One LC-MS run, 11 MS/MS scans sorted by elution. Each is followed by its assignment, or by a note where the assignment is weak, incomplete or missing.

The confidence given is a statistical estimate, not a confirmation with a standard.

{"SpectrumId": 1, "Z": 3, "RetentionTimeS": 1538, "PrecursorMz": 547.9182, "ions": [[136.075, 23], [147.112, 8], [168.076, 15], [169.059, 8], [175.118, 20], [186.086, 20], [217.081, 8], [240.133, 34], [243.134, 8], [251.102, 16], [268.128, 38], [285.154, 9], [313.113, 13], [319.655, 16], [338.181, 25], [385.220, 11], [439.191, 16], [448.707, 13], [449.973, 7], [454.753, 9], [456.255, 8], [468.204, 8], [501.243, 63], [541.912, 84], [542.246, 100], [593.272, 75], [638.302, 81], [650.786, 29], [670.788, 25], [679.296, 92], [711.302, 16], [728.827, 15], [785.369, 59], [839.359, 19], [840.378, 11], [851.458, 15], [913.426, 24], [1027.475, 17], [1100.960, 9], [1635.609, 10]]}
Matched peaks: 136.075 [immonium Y]; 168.076 [b2-H2O+]; 169.059 [b2-NH3+]; 175.118 [y1+]; 186.086 [b2+]; 268.128 [b3-NH3+]; 285.154 [b3+]; 319.655 [y4++]; 338.181 [y2+]; 439.191 [b5-H2O+]; 448.707 [y6-NH3++]; 501.243 [y3+]; 541.912 [p-H2O+++]; 542.246 [p-H2O+++ 13C]; 593.272 [y9++]; 638.302 [y4+]; 650.786 [y10++]; 670.788 [y11-NH3++]; 679.296 [y11++]; 711.302 [b8-H2O+]; 728.827 [y12++]; 785.369 [y5+]; 839.359 [b9-H2O+]; 913.426 [y6+]; 1027.475 [y7+]
Best candidate: QGVGDSANQFHYYR - 99%
Share of listed intensity explained: 84%
Observed mass: 1640.733 Da

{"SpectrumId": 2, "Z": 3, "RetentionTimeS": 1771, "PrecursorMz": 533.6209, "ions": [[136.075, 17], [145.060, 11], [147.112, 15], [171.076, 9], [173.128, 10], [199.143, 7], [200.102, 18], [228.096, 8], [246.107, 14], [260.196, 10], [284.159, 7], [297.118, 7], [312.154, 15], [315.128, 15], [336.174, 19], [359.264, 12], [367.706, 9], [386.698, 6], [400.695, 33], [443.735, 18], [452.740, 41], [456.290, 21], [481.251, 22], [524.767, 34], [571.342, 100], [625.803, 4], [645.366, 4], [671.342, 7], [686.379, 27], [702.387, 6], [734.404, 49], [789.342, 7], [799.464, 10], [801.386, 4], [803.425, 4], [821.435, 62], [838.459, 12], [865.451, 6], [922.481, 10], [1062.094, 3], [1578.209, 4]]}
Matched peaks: 336.174 [b5++]; 400.695 [b6++]; 456.290 [y4+]; 524.767 [y9-NH3++]; 671.342 [b5+]; 686.379 [y6+]; 799.464 [y7+]
Best candidate: RMVFHEITEPAIR - 90%
Share of listed intensity explained: 22%
From protein: DNA topoisomerase 1 (topA, A0R5D9)
Observed mass: 1597.841 Da

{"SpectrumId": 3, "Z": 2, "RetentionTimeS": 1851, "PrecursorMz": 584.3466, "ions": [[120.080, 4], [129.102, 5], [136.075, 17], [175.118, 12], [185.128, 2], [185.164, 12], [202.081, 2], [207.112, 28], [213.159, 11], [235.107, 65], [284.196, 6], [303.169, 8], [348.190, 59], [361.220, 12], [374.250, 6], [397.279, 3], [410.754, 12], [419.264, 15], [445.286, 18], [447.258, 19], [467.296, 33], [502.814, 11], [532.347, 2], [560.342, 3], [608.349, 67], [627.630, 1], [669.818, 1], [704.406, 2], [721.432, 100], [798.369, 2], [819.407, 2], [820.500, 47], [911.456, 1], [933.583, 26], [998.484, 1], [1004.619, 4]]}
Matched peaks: 136.075 [immonium Y]; 175.118 [y1+]; 185.128 [int AL]; 185.164 [int LV-CO]; 207.112 [a2+]; 213.159 [int LV]; 235.107 [b2+]; 284.196 [int ALV]; 348.190 [b3+]; 361.220 [y6++]; 374.250 [y3+]; 397.279 [int ALVI]; 410.754 [y7++]; 419.264 [a4+]; 445.286 [y4+]; 447.258 [b4+]; 467.296 [y8++]; 502.814 [y9++]; 532.347 [a5+]; 560.342 [b5+]; 608.349 [y5+]; 704.406 [y6-NH3+]; 721.432 [y6+]; 820.500 [y7+]; 933.583 [y8+]; 1004.619 [y9+]
Best candidate: YALVIYAAKR - 99%
Share of listed intensity explained: 96%
From protein: DNA-directed RNA polymerase subunit omega (rpoZ, A0QWT1)
Observed mass: 1166.679 Da

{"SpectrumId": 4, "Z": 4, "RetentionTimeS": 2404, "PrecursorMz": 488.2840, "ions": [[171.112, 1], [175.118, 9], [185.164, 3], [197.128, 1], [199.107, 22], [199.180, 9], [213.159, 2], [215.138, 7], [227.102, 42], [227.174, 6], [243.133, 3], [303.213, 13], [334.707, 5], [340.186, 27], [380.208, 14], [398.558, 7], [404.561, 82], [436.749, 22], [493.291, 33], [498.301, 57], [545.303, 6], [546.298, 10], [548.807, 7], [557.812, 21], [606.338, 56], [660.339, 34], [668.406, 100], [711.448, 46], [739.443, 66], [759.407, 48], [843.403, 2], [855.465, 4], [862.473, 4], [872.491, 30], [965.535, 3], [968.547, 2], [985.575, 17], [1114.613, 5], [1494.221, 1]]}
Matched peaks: 171.112 [int LG]; 175.118 [y1+]; 185.164 [int IV-CO]; 199.107 [int PE-CO]; 199.180 [int LI-CO]; 213.159 [int IV]; 215.138 [int EI-CO]; 227.102 [int PE]; 227.174 [int LI]; 243.133 [int EI]; 303.213 [y2+]; 334.707 [b6++]; 340.186 [int PEI]; 380.208 [y6++]; 404.561 [y10+++]; 436.749 [y7++]; 493.291 [y8++]; 498.301 [b4+]; 546.298 [y4+]; 548.807 [y9-H2O++]; 557.812 [y9++]; 606.338 [y10++]; 660.339 [y5+]; 668.406 [b6+]; 711.448 [a7+]; 739.443 [b7+]; 759.407 [y6+]; 855.465 [y7-NH3+]; 872.491 [y7+]; 965.535 [b9+]; 968.547 [y8-NH3+]; 985.575 [y8+]; 1114.613 [y9+]
Best candidate: RLIDLGAPEIIVNNEKR - 99%
Share of listed intensity explained: 97%
From protein: DNA-directed RNA polymerase subunit beta' (rpoC, A0QS66)
Observed mass: 1949.107 Da

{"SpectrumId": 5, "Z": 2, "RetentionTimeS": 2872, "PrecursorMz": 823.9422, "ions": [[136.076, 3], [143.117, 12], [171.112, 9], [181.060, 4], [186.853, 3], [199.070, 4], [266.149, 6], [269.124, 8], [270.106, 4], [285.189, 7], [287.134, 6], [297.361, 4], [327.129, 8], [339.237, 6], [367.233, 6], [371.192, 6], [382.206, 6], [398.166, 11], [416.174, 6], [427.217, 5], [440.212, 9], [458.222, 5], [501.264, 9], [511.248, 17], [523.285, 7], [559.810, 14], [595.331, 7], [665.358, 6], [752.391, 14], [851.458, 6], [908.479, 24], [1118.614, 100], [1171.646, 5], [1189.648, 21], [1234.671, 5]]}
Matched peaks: 143.117 [a2+]; 171.112 [b2+]; 367.233 [int PLGV]; 440.212 [b5-H2O+]; 458.222 [b5+]; 511.248 [b6-H2O+]; 523.285 [y5+]; 559.810 [y12++]; 595.331 [y13++]; 665.358 [y7+]; 752.391 [y8+]; 851.458 [y9+]; 908.479 [y10+]; 1118.614 [y12+]; 1171.646 [y13-H2O+]; 1189.648 [y13+]
Best candidate: GIESAAPLGVSAAAASFK - 90%
Share of listed intensity explained: 70%
From protein: Uncharacterized protein MSMEG_4692/MSMEI_4575 (MSMEG_4692, A0R1B5)
Observed mass: 1645.870 Da

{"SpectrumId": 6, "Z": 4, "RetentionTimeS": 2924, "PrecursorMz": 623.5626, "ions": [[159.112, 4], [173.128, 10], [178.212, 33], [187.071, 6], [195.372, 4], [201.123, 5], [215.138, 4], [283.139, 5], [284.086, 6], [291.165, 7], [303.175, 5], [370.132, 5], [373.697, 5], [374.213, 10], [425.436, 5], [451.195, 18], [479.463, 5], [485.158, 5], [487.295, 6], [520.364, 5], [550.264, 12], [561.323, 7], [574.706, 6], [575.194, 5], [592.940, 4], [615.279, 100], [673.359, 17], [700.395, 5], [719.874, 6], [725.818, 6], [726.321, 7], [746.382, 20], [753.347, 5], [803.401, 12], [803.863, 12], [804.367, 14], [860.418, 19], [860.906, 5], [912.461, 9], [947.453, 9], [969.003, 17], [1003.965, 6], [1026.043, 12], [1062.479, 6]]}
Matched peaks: 303.175 [y3+]; 374.213 [y4+]; 487.295 [y5+]; 673.359 [y7+]; 725.818 [b14++]; 726.321 [b14++ 13C]; 803.863 [b16++]; 804.367 [b16++ 13C]
Best candidate: VHAFSNDALGDHDAVGLVGELAAGR - 90%
Share of listed intensity explained: 16%
From protein: amidase (amiC, I7FBP3)
Observed mass: 2490.221 Da

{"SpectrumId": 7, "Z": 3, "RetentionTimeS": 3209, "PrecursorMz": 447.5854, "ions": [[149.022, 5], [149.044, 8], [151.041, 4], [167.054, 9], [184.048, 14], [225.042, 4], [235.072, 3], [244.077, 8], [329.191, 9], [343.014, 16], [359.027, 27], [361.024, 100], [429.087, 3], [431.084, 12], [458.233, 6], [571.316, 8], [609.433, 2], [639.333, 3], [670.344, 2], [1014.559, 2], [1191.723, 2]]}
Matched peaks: 329.191 [y3+]; 458.233 [y4+]; 571.316 [y5+]; 639.333 [b6-H2O+]
Best candidate: IAELETLLEPGR - 90%
Share of listed intensity explained: 10%
From protein: Fatty acid synthase (MSMEI_4637, I7GCU8)
Observed mass: 1339.734 Da

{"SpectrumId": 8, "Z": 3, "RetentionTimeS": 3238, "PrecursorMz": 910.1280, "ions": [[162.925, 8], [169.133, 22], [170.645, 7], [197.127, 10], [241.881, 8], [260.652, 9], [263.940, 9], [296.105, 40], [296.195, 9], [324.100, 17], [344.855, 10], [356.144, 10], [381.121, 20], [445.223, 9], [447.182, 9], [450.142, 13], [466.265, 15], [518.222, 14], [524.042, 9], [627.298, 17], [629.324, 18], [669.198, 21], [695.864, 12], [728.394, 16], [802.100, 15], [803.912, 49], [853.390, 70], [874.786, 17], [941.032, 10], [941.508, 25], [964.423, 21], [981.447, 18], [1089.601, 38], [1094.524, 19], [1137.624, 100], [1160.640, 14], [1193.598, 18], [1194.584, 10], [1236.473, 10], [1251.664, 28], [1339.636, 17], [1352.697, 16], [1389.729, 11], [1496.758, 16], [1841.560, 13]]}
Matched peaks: 296.195 [int PVV]; 356.144 [int PEE]; 627.298 [b7+]; 853.390 [y7+]; 964.423 [y8-NH3+]; 981.447 [y8+]; 1094.524 [y9+]; 1193.598 [y10+]; 1194.584 [b13-NH3+]; 1339.636 [b15+]; 1389.729 [y12+]
Best candidate: AGEGVVNPDGTLTAGPVVLQPEEYTSK - 60%; or none of these - 40%
Observed mass: 2727.362 Da
Probably co-isolated: C(cam)YGSTNPVNVVYATFK [z=2] - 324.100 [b2+]; 381.121 [b3+]; 466.265 [y4+]; 629.324 [y5+]; 728.394 [y6+]; 941.508 [y8+]; 1137.624 [y10+]; 1251.664 [y11+]; 1496.758 [y14+]

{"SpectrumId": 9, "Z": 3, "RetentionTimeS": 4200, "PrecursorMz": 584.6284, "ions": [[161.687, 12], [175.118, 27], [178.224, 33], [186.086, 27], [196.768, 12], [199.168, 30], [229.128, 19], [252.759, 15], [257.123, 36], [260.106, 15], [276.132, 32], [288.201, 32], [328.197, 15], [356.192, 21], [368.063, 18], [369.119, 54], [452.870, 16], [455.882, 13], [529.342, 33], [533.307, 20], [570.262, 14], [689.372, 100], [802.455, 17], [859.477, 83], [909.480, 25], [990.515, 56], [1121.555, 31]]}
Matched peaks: 175.118 [y1+]; 186.086 [b3+]; 229.128 [a4+]; 257.123 [b4+]; 260.106 [int QM]; 276.132 [int FQ]; 288.201 [y2+]; 328.197 [a5+]; 356.192 [b5+]; 529.342 [y4+]; 689.372 [y5+]; 802.455 [y6+]; 859.477 [y7+]; 990.515 [y8+]; 1121.555 [y9+]
Best candidate: GGAAVFQMMGLC(cam)QILR - 99%
Share of listed intensity explained: 68%
From protein: Fatty acid synthase (MSMEI_4637, I7GCU8)
Observed mass: 1750.863 Da

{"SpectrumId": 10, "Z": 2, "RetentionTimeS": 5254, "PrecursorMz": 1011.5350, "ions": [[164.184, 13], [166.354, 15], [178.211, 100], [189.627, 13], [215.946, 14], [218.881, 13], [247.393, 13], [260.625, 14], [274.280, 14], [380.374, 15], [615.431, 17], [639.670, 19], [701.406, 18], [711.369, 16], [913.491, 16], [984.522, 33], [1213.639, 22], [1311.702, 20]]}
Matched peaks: 701.406 [y6+]; 711.369 [b8+]; 913.491 [y8+]; 984.522 [y9+]; 1311.702 [y12+]
Best candidate: DASGPLAVVLDAPDVLWAGR - 60%; or none of these - 40%
Observed mass: 2021.055 Da

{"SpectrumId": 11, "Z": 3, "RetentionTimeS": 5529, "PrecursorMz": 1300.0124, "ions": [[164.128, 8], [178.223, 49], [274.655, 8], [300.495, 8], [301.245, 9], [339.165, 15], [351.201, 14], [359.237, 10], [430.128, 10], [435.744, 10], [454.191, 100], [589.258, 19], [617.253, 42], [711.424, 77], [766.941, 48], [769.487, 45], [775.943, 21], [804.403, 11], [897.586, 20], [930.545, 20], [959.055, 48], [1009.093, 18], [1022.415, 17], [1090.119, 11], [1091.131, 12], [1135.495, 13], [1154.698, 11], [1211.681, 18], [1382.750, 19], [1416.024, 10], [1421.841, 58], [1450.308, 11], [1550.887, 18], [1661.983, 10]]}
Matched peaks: 339.165 [b3+]; 359.237 [y3+]; 454.191 [b4+]; 589.258 [a5+]; 617.253 [b5+]; 711.424 [y13++]; 766.941 [y14-H2O++]; 769.487 [y7+]; 775.943 [y14++]; 897.586 [y8+]; 930.545 [y17++]; 959.055 [y18++]; 1022.415 [b8+]; 1090.119 [y20++]; 1135.495 [b9+]; 1421.841 [y13+]; 1550.887 [y14+]
Best candidate: (pyro)-QINDYYNQLGDGILEYVGPLVEPGLQEKPLSIALR - 90%
Share of listed intensity explained: 71%
From protein: DNA-directed RNA polymerase subunit omega (rpoZ, A0QWT1)
Observed mass: 3897.015 Da

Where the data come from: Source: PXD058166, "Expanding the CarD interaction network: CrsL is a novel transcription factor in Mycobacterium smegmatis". Sample source (organism): Mycolicibacterium smegmatis. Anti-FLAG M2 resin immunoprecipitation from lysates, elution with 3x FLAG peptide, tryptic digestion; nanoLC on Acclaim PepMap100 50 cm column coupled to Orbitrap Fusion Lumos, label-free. Sample details: material: cells; genotype: CarD-FLAG; treatment: anhydrotetracycline induction; dose: 1 ng/mL anhydrotetracycline; time: exponential phase (6 h); medium: Middlebrook 7H9 with 0.2% glycerol and 0.05% Tween 80; extract: anti-FLAG immunoprecipitation eluate. Peptides were produced with trypsin as the protease. Fragmentation by HCD; spectra measured on Orbitrap Fusion Lumos.